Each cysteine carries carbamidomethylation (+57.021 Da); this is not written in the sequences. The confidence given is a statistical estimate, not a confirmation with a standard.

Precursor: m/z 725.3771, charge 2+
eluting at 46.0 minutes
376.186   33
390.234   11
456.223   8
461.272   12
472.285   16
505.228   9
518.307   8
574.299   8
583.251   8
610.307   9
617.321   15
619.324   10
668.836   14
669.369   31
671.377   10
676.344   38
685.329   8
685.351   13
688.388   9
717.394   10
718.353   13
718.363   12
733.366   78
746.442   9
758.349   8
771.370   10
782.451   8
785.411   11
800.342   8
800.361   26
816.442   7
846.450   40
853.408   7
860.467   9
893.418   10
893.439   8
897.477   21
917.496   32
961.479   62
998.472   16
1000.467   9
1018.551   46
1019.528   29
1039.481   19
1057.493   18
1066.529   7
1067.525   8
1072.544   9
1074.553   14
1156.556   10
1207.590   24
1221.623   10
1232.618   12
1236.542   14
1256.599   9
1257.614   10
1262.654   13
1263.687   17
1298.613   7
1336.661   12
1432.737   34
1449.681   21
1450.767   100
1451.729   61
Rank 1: VEFIDIGGPSM[+15.9949]LR
Conf.: 0.99
Alternatives: none in contention
Monoisotopic mass: 1448.7334 Da
Precursor mass error: +4.3 ppm
Cleavages seen: 7 of 12
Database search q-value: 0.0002
Order not fixed by the main ion series: V1-E2, P9-R13
Ion assignments:
m/z 376.19: b3
m/z 505.23: internal EFID
m/z 619.32: y5
m/z 669.37: y7-CH4SO
m/z 676.34: y6
m/z 733.37: y7
m/z 782.45: y8-CH4SO
m/z 846.45: y8
m/z 897.48: y9-CH4SO
m/z 961.48: y9
m/z 1074.55: y10
m/z 1221.62: y11
m/z 1257.61: b12-H2O

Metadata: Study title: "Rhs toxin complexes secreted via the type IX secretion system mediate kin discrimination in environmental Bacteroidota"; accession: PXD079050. Taxonomy: Chryseobacterium nematophagum. Experimental condition: material: culture supernatant (secreted proteins); time: overnight culture; extract: TCA precipitation. Protein digestion was performed with trypsin. Measurements were performed with timsTOF HT as the instrument.